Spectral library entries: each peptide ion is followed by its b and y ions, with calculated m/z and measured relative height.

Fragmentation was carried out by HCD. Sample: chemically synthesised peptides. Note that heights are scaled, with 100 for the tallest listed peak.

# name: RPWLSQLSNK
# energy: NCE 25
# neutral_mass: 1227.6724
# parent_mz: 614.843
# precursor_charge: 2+
> 147.113   60 "y1+"
> 254.161   22 "b2+"
> 261.156   73 "y2+"
> 348.188   72 "y3+"
> 440.240   11 "b3+"
> 441.253   13 "b7++"
> 461.272   23 "y4+"
> 484.769   18 "b8++"
> 541.791   11 "b9++"
> 553.325   34 "b4+"
> 589.330   7 "y5+"
> 640.357   17 "b5+"
> 676.362   18 "y6+"
> 768.415   64 "b6+"
> 789.446   6 "y7+"
> 881.499   94 "b7+"
> 968.531   100 "b8+"
> 975.526   13 "y8+"
> 1072.579   41 "y9+"
> 1082.574   77 "b9+"

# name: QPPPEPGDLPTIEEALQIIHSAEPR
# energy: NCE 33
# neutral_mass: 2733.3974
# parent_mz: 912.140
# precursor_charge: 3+
> 175.119   11 "y1+"
> 226.119   58 "b2+"
> 272.172   100 "y2+"
> 348.675   10 "y6++"
> 401.214   7 "y3+"
> 472.251   65 "y4+"
> 525.788   8 "y9++"
> 549.267   11 "b5+"
> 559.283   36 "y5+"
> 696.342   41 "y6+"
> 809.426   45 "y7+"
> 902.484   16 "y16++"
> 922.510   25 "y8+"
> 931.452   8 "b9+"
> 959.026   13 "y17++"
> 1050.569   27 "y9+"
> 1093.576   41 "y20++"
> 1163.653   14 "y10+"
> 1206.624   11 "y22++"
> 1234.690   11 "y11+"
> 1255.150   51 "y23++"
> 1492.775   10 "y13+"

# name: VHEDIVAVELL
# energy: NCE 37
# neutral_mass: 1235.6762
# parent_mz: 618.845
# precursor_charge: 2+
> 132.102   17 "y1+"
> 237.135   18 "b2+"
> 245.186   26 "y2+"
> 347.182   5 "b6++"
> 366.177   12 "b3+"
> 374.229   1 "y3+"
> 382.701   7 "b7++"
> 432.235   1 "b8++"
> 481.204   31 "b4+"
> 594.288   58 "b5+"
> 693.357   55 "b6+"
> 764.394   100 "b7+"
> 863.462   30 "b8+"
> 992.505   20 "b9+"
> 1105.589   1 "b10+"

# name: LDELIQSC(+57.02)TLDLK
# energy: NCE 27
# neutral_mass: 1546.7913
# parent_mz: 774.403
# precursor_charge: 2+
> 147.113   7 "y1+"
> 229.118   36 "b2+"
> 260.197   14 "y2+"
> 358.161   88 "b3+"
> 375.224   13 "y3+"
> 471.245   72 "b4+"
> 482.742   2 "y8++"
> 488.308   5 "y4+"
> 539.284   6 "y9++"
> 584.329   17 "b5+"
> 589.356   8 "y5+"
> 595.826   1 "y10++"
> 660.347   3 "y11++"
> 712.388   6 "b6+"
> 717.861   1 "y12++"
> 749.386   16 "y6+"
> 799.420   2 "b7+"
> 836.418   65 "y7+"
> 959.450   1 "b8+"
> 964.477   100 "y8+"
> 1060.498   2 "b9+"
> 1077.561   70 "y9+"
> 1173.582   2 "b10+"
> 1190.645   16 "y10+"
> 1288.609   2 "b11+"
> 1319.688   6 "y11+"
> 1401.693   1 "b12+"
> 1434.714   4 "y12+"

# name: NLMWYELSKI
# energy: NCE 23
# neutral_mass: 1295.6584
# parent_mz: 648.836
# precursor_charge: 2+
> 132.102   14 "y1+"
> 228.134   57 "b2+"
> 359.175   34 "b3+"
> 545.254   9 "b4+"
> 752.419   25 "y6+"
> 938.498   65 "y7+"
> 1037.476   9 "b8+"
> 1069.539   100 "y8+"

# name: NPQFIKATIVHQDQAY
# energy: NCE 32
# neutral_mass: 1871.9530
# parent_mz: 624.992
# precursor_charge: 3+
> 182.081   100 "y1+"
> 212.103   6 "b2+"
> 253.118   17 "y2+"
> 340.162   13 "b3+"
> 400.227   1 "b7++"
> 487.230   11 "b4+"
> 600.314   7 "b5+"
> 625.356   22 "b11++"
> 637.330   9 "y11++"
> 728.409   1 "b6+"
> 746.899   18 "b13++"
> 761.321   2 "y6+"
> 767.407   10 "y13++"
> 799.446   3 "b7+"
> 810.928   9 "b14++"
> 831.436   1 "y14++"
> 846.447   6 "b15++"
> 860.390   2 "y7+"
> 900.494   2 "b8+"
> 1112.646   2 "b10+"
> 1249.705   1 "b11+"

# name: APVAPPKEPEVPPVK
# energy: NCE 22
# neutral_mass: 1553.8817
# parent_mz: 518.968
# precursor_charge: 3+
> 147.113   1 "y1+"
> 169.097   14 "b2+"
> 220.647   1 "y4++"
> 268.166   17 "b3+"
> 339.203   23 "b4+"
> 383.229   18 "y7++"
> 395.727   6 "b8++"
> 436.255   1 "b5+"
> 440.287   8 "y4+"
> 444.253   1 "b9++"
> 447.750   1 "y8++"
> 508.774   2 "b10++"
> 539.355   2 "y5+"
> 558.308   2 "b11++"
> 560.324   3 "y10++"
> 608.850   100 "y11++"
> 644.369   52 "y12++"
> 661.403   2 "b7+"
> 668.398   1 "y6+"
> 693.903   45 "y13++"
> 704.895   1 "b14++"
> 742.430   4 "y14++"
> 765.451   10 "y7+"
> 790.446   5 "b8+"
> 894.493   1 "y8+"
> 1119.641   1 "y10+"

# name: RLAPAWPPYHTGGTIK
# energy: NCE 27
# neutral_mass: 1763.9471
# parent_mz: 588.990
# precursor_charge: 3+
> 147.113   16 "y1+"
> 260.197   2 "y2+"
> 341.230   1 "b3+"
> 348.203   7 "b6++"
> 357.201   3 "y7++"
> 396.729   4 "b7++"
> 445.256   1 "b8++"
> 475.287   16 "y5+"
> 487.259   5 "y9++"
> 509.319   30 "b5+"
> 526.787   4 "b9++"
> 535.785   100 "y10++"
> 576.335   6 "y6+"
> 595.317   4 "b10++"
> 628.825   3 "y11++"
> 645.841   1 "b11++"
> 674.352   1 "b12++"
> 695.399   71 "b6+"
> 702.862   1 "b13++"
> 712.870   1 "y13++"
> 713.394   7 "y7+"
> 753.386   4 "b14++"
> 809.928   1 "b15++"
> 876.457   5 "y8+"
> 973.510   31 "y9+"
> 1052.568   4 "b9+"
> 1070.563   13 "y10+"

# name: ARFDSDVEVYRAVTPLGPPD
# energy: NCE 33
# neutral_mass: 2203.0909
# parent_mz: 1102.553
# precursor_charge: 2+
> 228.146   15 "b2+"
> 231.098   23 "y2+"
> 328.150   66 "y3+"
> 375.214   3 "b3+"
> 385.172   23 "y4+"
> 490.241   77 "b4+"
> 577.273   4 "b5+"
> 595.309   41 "y6+"
> 669.826   8 "b11++"
> 692.300   100 "b6+"
> 696.356   14 "y7+"
> 705.344   3 "b12++"
> 754.878   4 "b13++"
> 791.368   8 "b7+"
> 805.402   14 "b14++"
> 853.928   3 "b15++"
> 910.471   18 "b16++"
> 920.411   19 "b8+"
> 938.981   26 "b17++"
> 987.508   12 "b18++"
> 1019.479   9 "b9+"
> 1022.563   6 "y10+"
> 1036.034   17 "b19++"
> 1182.543   4 "b10+"
> 1185.626   10 "y11+"
> 1284.695   15 "y12+"
> 1413.737   9 "y13+"
> 1512.806   43 "y14+"
> 1714.865   23 "y16+"
> 1829.892   4 "y17+"